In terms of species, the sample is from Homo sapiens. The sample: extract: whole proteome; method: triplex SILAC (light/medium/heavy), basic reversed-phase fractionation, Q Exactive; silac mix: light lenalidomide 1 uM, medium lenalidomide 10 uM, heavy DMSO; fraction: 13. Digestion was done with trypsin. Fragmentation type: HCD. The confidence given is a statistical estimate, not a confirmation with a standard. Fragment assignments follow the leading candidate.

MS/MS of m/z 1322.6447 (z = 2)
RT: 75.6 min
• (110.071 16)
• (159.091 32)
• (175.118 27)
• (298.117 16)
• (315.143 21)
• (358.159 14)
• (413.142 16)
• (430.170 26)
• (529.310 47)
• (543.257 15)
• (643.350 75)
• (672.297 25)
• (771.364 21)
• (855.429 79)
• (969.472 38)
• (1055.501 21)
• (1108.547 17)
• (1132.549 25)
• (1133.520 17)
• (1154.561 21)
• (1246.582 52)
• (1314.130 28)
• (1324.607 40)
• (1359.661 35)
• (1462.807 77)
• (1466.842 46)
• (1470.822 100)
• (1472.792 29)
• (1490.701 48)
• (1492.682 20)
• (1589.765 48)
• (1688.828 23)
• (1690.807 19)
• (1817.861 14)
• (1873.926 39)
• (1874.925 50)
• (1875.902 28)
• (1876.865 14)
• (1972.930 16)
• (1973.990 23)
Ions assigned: y1 at 175.118, y4 at 529.310, y5 at 643.350, y7 at 855.429, y8 at 969.472, y9 at 1132.549, y10 at 1246.582, y11 at 1359.661, y12 at 1490.701, y13 at 1589.765, y14 at 1688.828, y16 at 1873.926, b2 at 315.143, b3 at 430.170, b4 at 543.257, b5 at 672.297, b6 at 771.364, b9 at 1055.501, b2-NH3 at 298.117, b3-NH3 at 413.142, precursor-NH3^2 at 1314.130, internal DLE at 358.159, W immonium at 159.091, y16+i at 1874.925
Interpretation: WQDLEVGQVVMLNYNPDNPKER (confidence 99%)
Mass error: -0.1 ppm; Backbone bonds with an ion: 16 of 21; Protein: E3 ubiquitin-protein ligase UHRF1 (UHRF1, Q96T88); Observed mass: 2643.275 Da; Residues whose order the peaks leave open: W1-Q2, G7-Q8, P16-D17, P19-E21